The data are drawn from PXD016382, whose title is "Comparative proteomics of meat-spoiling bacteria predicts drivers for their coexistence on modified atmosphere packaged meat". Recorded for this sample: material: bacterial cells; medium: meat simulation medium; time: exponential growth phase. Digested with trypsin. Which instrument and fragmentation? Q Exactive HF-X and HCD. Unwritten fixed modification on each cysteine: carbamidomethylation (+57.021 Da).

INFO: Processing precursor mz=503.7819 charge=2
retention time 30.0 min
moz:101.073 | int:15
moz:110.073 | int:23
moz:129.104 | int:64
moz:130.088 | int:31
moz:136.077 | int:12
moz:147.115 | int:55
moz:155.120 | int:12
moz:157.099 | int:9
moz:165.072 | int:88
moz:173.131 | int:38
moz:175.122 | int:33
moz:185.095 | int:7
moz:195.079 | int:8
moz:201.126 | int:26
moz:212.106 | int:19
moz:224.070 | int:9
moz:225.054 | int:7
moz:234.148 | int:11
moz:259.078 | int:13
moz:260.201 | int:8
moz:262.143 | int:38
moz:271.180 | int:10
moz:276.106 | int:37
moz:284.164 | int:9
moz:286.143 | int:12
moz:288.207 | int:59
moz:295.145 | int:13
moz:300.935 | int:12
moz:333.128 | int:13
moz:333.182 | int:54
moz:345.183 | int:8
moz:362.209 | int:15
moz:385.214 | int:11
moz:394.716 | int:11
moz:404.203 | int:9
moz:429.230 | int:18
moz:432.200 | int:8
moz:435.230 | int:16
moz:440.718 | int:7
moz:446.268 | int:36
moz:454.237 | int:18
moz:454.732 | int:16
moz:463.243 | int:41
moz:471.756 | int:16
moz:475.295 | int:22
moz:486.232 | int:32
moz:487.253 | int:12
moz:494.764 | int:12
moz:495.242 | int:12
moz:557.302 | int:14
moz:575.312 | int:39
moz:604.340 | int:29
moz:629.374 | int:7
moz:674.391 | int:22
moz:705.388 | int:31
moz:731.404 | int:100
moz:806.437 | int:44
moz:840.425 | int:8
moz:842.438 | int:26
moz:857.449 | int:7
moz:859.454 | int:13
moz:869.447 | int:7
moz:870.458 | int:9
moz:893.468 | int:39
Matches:
1) LSTTEIQSK, probability 99%
Mods: none | Error: +14.9 ppm | Bonds covered: 8 of 8 | Protein: Large ribosomal subunit protein uL29 (rpmC, A0A1D2L5H8) | Specificity: one end was not made by the enzyme
Labelled peaks: 129.104 y1-H2O+, 147.115 y1+, 806.437 y7+, 893.468 y8+, 173.131 a2+, 705.388 y6+, 130.088 y1-NH3+, 604.340 y5+, 201.126 b2+, 842.438 b8-H2O+, 475.295 y4+, 362.209 y3+, 101.073 immonium Q, 385.214 b4-H2O+, 234.148 y2+, 394.716 y7-H2O++, 284.164 b3-H2O+, 345.183 y3-NH3+